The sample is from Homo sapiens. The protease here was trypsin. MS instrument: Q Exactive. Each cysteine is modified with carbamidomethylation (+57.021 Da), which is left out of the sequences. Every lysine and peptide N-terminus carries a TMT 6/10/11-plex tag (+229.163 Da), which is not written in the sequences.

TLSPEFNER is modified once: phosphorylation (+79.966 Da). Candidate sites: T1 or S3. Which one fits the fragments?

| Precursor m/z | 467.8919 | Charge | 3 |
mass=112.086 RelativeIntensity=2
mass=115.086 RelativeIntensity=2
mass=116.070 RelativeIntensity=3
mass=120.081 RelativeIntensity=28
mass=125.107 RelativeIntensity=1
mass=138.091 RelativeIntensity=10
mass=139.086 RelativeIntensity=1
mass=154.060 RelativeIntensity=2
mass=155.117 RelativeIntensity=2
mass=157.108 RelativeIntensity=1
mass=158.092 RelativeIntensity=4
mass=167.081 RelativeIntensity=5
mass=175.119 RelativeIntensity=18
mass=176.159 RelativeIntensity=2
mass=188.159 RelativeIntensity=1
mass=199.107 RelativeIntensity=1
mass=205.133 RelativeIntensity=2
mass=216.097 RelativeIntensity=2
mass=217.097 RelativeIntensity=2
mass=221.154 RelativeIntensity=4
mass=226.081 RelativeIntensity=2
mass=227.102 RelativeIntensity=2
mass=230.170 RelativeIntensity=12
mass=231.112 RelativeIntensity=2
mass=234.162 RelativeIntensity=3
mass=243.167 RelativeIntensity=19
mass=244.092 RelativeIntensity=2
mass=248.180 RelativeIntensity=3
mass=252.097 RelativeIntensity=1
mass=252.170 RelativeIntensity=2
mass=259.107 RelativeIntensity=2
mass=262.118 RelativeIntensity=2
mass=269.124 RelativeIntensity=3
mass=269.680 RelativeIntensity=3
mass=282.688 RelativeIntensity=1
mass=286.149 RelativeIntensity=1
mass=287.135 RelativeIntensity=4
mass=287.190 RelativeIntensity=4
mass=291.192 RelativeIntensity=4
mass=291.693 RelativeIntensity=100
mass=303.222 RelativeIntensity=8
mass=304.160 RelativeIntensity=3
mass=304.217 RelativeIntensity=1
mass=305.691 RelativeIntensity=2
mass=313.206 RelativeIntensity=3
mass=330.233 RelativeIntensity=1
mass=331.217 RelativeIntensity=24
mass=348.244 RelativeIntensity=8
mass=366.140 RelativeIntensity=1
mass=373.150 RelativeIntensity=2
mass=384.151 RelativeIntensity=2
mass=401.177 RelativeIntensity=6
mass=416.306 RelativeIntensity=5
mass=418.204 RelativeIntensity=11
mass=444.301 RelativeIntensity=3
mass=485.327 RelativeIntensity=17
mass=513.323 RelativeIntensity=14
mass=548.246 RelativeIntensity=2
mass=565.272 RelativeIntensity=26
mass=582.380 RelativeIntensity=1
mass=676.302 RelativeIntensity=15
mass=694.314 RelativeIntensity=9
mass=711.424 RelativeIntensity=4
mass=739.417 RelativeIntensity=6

Site assignment: S3 (TLS[Phospho]PEFNER). b1 at 331.217 and b2 at 444.301: consistent with S3, not with T1.

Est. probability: 0.99
Peak labels:
  175.12 y1
  304.16 y2
  418.20 y3
  565.27 y4
  694.31 y5
  331.22 b1
  444.30 b2
  157.11 y1-18
  158.09 y1-17
  286.15 y2-18
  287.14 y2-17
  401.18 y3-17
  548.25 y4-17
  676.30 y5-18
  513.32 b3-98
  739.42 b5-98
  303.22 a1
  416.31 a2
  199.11 int PE-28
  216.10 int NE-28
  226.08 int NE-18
  227.10 int PE
  244.09 int NE
  262.12 int FN
  112.09 imm. R-17
  120.08 imm. F
  230.17 whole tag